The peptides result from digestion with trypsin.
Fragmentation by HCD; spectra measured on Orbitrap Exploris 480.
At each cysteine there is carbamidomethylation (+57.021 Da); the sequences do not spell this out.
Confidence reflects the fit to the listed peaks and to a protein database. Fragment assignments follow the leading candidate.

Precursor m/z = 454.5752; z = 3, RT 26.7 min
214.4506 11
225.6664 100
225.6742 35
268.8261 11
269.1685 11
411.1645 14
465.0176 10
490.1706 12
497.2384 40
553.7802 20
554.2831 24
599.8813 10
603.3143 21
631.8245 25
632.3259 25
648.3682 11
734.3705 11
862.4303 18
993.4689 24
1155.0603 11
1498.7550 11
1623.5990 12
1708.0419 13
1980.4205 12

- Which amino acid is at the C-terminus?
  That is lysine (K).

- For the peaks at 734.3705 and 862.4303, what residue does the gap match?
  Between the peaks lies a gap of 128.0598, matching glutamine (Q), for which the residue mass is 128.0586.

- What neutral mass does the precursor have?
  From (m/z − 1.00728) × 3 we get 1360.704 Da.

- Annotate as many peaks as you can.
  * 497.2384 = y9++
* 553.7802 = y10++
* 554.2831 = y10++ isotope
* 603.3143 = y11++
* 631.8245 = y12++
* 632.3259 = y12++ isotope
* 734.3705 = y7+
* 862.4303 = y8+
* 993.4689 = y9+

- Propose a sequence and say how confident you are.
  VGVIMQDKGDTAK
How sure: 0.99

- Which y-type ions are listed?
  y7, y8, y9, y10, y11 and y12.